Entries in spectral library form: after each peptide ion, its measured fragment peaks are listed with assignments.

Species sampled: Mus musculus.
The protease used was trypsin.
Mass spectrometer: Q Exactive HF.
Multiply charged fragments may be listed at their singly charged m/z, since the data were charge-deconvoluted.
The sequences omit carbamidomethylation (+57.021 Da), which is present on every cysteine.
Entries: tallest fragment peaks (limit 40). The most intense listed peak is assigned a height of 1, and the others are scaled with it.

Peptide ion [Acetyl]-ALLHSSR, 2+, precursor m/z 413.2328
{104.017, 0.09}
{110.072, 0.22} Imm-H
{115.021, 0.11}
{120.081, 0.07}
{129.102, 0.10}
{130.086, 0.05}
{132.011, 0.02}
{133.086, 0.02}
{136.076, 0.21}
{147.113, 0.04}
{157.133, 0.11}
{158.092, 0.02} y1-NH3
{160.043, 1.00}
{171.005, 0.05}
{175.119, 0.12} y1
{176.020, 0.02}
{183.113, 0.02}
{185.129, 0.03}
{189.016, 0.05}
{192.102, 0.04}
{199.180, 0.06} int(LL-CO)
{201.123, 0.04}
{225.098, 0.04} int(HS)
{227.139, 0.24} b2
{227.176, 0.02} int(LL)
{231.812, 0.02}
{234.619, 0.02} y4-H2O^2
{237.123, 0.02}
{243.624, 0.19} y4^2
{251.150, 0.05} int(LH)
{258.145, 0.02}
{262.151, 0.02} y2
{300.167, 0.05} y5^2
{301.141, 0.20}
{349.183, 0.27} y3
{356.709, 0.05} y6^2
{486.242, 0.54} y4
{561.317, 0.06}
{599.326, 0.21} y5
{640.338, 0.02}
Assignment confidence: near certain